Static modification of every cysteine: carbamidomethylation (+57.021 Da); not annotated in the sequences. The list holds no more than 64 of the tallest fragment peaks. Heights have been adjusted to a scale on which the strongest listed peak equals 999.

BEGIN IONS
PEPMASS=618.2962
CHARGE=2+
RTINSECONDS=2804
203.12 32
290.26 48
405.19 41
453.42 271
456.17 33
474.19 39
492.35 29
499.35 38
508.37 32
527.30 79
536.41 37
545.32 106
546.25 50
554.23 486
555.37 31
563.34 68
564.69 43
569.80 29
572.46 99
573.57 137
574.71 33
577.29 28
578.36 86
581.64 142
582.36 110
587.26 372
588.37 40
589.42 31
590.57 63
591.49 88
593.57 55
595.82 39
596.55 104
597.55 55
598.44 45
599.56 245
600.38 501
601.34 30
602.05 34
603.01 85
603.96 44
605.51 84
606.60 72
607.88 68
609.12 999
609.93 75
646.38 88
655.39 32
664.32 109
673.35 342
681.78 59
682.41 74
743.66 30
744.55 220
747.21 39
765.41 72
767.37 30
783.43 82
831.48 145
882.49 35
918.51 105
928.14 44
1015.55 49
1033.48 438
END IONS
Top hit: TTDSSALTYDR(+6.02)
Certainty: 80%
Close rivals: TTDSSATLYDR(+6.02), 15%
Peak labels for the first candidate: 203.12 [b2], 290.26 [a3], 405.19 [b4], 474.19 [b5-18], 492.35 [b5], 545.32 [b6-18], 546.25 [b6-18+i], 563.34 [b6], 609.12 [precursor-18^2], 655.39 [y5-18], 673.35 [y5], 744.55 [y6], 831.48 [y7], 918.51 [y8], 1015.55 [y9-18], 1033.48 [y9]

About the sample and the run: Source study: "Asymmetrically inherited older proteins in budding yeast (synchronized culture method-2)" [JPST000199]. The material is from Saccharomyces cerevisiae. Recorded for this sample: run type: fraction series; material: mother cells; time: one synchronized cell cycle from virgin G1 cells; fraction: 3. The protease here was trypsin. Measurements were performed with LTQ Orbitrap as the instrument. MS2 resolution: low (0.5 m/z tolerance).